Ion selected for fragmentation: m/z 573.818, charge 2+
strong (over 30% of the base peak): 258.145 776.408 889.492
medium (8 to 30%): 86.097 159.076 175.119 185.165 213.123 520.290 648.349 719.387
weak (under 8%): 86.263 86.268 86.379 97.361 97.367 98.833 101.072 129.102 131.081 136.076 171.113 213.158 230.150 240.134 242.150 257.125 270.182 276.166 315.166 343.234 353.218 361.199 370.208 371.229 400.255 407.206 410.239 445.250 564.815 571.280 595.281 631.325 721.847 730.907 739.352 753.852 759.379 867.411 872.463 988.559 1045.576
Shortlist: {"TGVLGAQLMTR": "firm, 99%"}
Elemental formula: C48H87N15O15S
Calculated mass: 1145.6227 Da
Matched intensity: 88%
Backbone bonds with an ion: 10 of 10
Observed mass: 1145.621 Da
Order not fixed by the main ion series: none
Peak labels: 86.097: L/I immonium; 101.072: Q immonium; 131.081: a2; 159.076: b2; 171.113: internal LG; 175.119: y1; 185.165: internal VL-CO; 213.158: internal VL; 230.150: a3; 240.134: b3-H2O; 242.150: internal QL; 257.125: internal GAQ; 258.145: b3; 270.182: internal GVL; 276.166: y2; 343.234: a4; 353.218: b4-H2O; 370.208: internal LGAQ; 371.229: b4; 407.206: y3; 410.239: b5-H2O; 445.250: y8++; 520.290: y4; 564.815: precursor-H2O++; 631.325: y5-NH3; 648.349: y5; 719.387: y6; 759.379: y7-NH3; 776.408: y7; 872.463: y8-NH3; 889.492: y8; 988.559: y9; 1045.576: y10

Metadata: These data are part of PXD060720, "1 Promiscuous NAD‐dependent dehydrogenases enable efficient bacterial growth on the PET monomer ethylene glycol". Organism of origin: Paracoccus denitrificans SD1. Experimental condition: material: cells. The sample was digested using trypsin. How were the spectra acquired? On Orbitrap Exploris 480, using HCD.